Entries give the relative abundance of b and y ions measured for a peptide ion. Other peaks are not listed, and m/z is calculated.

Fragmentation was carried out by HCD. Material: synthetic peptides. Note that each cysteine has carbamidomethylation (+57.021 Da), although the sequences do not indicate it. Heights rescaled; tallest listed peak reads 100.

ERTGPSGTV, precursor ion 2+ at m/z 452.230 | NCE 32
```
* 118.086|56 <y1>
* 219.134|27 <y2>
* 271.140|6 <b5++>
* 286.151|15 <b2>
* 314.656|7 <b6++>
* 343.167|7 <b7++>
* 387.199|5 <b3>
* 393.691|10 <b8++>
* 444.220|40 <b4>
* 460.240|4 <y5>
* 541.273|4 <b5>
* 628.305|56 <b6>
* 685.326|100 <b7>
* 774.410|3 <y8>
* 786.374|54 <b8>
```

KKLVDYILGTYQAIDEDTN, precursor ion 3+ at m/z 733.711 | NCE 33
```
* 129.102|15 <b2++>
* 133.061|100 <y1>
* 234.108|21 <y2>
* 257.197|5 <b2>
* 349.135|2 <y3>
* 370.281|4 <b3>
* 430.766|3 <b7++>
* 469.350|5 <b4>
* 487.308|1 <b8++>
* 566.342|3 <b10++>
* 584.377|6 <b5>
* 647.874|2 <b11++>
* 711.903|6 <b12++>
* 747.440|27 <b6>
* 803.964|4 <b14++>
* 860.524|16 <b7>
* 925.999|1 <b16++>
* 973.608|8 <b8>
* 983.512|3 <b17++>
* 1030.630|3 <b9>
* 1131.677|4 <b10>
* 1294.741|2 <b11>
```

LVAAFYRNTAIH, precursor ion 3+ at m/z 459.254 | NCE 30
```
* 156.077|100 <y1>
* 213.160|22 <b2>
* 269.161|14 <y2>
* 284.197|3 <b3>
* 340.198|1 <y3>
* 437.730|4 <y7++>
* 511.264|11 <y8++>
* 546.783|13 <y9++>
* 582.301|75 <y10++>
* 631.836|16 <y11++>
* 711.390|2 <y6>
* 874.453|4 <y7>
* 1021.521|3 <y8>
* 1107.595|8 <b10>
```

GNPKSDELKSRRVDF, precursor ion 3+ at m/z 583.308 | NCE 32
```
* 166.086|3 <y1>
* 172.072|17 <b2>
* 380.182|1 <y3>
* 510.801|9 <y8++>
* 575.322|17 <y9++>
* 599.278|1 <b6>
* 632.836|7 <y10++>
* 676.352|83 <y11++>
* 740.399|36 <y12++>
* 788.926|100 <y13++>
```

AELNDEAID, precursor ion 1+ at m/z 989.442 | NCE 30
```
* 201.087|100 <b2>
* 247.129|15 <y2>
* 314.171|56 <b3>
* 428.214|27 <b4>
* 543.241|85 <b5>
* 672.284|36 <b6>
* 743.321|54 <b7>
```

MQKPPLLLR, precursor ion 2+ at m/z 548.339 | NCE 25
```
* 175.119|3 <y1>
* 260.106|50 <b2>
* 354.742|5 <y6++>
* 388.201|8 <b3>
* 401.287|1 <y3>
* 418.789|23 <y7++>
* 482.819|3 <y8++>
* 485.254|2 <b4>
* 611.424|5 <y5>
* 708.477|100 <y6>
* 836.572|21 <y7>
* 964.630|2 <y8>
```

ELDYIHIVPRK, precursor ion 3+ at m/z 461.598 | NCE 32
```
* 147.113|4 <y1>
* 200.637|1 <y3++>
* 243.134|2 <b2>
* 375.243|100 <y6++>
* 400.267|32 <y3>
* 431.785|27 <y7++>
* 499.335|45 <y4>
* 513.316|24 <y8++>
* 570.830|67 <y9++>
* 612.419|65 <y5>
* 627.372|4 <y10++>
* 749.478|40 <y6>
* 862.562|3 <y7>
```

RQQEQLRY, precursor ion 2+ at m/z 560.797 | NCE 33
```
* 182.081|32 <y1>
* 271.638|9 <b4++>
* 285.167|24 <b2>
* 335.667|9 <b5++>
* 338.182|11 <y2>
* 413.226|22 <b3>
* 451.266|8 <y3>
* 470.260|100 <b7++>
* 542.268|92 <b4>
* 579.325|37 <y4>
* 670.327|97 <b5>
* 708.367|13 <y5>
* 783.411|70 <b6>
* 836.426|41 <y6>
* 964.485|64 <y7>
```